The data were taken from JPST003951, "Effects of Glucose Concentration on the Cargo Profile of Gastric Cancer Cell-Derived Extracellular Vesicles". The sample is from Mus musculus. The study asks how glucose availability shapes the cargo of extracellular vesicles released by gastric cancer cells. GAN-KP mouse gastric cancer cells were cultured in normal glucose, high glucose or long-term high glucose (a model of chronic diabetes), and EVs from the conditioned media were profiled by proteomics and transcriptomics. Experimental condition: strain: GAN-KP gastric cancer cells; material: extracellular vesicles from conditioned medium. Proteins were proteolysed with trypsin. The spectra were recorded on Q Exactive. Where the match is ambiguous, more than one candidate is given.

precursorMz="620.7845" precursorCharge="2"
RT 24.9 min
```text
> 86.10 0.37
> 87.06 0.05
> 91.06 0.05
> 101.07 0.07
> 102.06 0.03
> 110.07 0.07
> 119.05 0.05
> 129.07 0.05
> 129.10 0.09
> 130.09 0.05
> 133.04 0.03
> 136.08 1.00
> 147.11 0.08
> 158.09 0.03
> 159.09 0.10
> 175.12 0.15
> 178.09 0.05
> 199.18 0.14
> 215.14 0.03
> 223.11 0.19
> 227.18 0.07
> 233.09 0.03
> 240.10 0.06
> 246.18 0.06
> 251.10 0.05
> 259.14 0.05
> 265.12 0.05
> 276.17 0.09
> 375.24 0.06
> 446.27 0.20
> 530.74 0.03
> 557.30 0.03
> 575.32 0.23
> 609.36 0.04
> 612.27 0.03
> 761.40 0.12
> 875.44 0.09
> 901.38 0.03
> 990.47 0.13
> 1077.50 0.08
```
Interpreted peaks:
136.08 imm Y
575.32 y5
446.27 y4
223.11 a2
175.12 y1
990.47 y8
761.40 y6
159.09 imm W
875.44 y7
276.17 y2
1077.50 y9
375.24 y3
251.10 b2
87.06 imm N
259.14 y2-NH3
102.06 imm E
233.09 b2-H2O
557.30 y5-H2O
612.27 p-NH3++
530.74 y9-NH3++
158.09 y1-NH3
Proposed peptide: YSDNWEAVTR
Posterior probability: 99%
Modifications: none
Error: +2.0 ppm
Cleavages seen: 9 of 9
Protein: Cation-independent mannose-6-phosphate receptor (Igf2r, Q07113)
Observed mass: 1239.554 Da
Residues whose order the peaks leave open: none